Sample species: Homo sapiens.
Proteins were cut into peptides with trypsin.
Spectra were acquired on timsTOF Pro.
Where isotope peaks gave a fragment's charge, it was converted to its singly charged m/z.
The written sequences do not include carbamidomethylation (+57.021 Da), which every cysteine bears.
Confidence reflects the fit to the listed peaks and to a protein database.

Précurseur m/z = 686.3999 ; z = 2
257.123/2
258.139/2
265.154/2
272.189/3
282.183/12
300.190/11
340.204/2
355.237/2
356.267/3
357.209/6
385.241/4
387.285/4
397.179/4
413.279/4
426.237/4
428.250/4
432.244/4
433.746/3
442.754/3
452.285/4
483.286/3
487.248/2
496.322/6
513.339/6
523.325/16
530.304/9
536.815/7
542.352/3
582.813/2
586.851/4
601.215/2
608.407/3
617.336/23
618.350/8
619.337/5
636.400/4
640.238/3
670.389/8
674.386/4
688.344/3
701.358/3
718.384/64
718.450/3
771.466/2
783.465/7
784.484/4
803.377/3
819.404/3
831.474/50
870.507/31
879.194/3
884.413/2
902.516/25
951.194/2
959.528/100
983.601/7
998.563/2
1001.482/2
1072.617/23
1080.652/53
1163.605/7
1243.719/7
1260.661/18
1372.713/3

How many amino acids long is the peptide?
13 amino acid residues.

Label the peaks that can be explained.
ion	m/z
y4	530.304
y5	617.336
y6	718.384
y7	831.474
y8	902.516
y9	959.528
y10	1072.617
y10++	536.815
b3	300.190
b4	413.279
y6-NH3	701.358
y8-H2O++	442.754
b3-H2O	282.183
b5-H2O	452.285
b6-H2O	523.325
b7-H2O	636.400
internal-QQ	257.123
internal-LGAI	355.237

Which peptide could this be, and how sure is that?
- LSVLGAITSVQQR: firm, 99%

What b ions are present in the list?
b3 and b4.

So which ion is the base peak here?
At m/z 959.528: y9, corresponding to the last 9 residues (GAITSVQQR), charge 1+.

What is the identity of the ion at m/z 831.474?
m/z 831.474, ion y7, the last 7 residues (ITSVQQR), charge 1+.

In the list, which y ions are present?
y4, y5, y6, y7, y8, y9 and y10.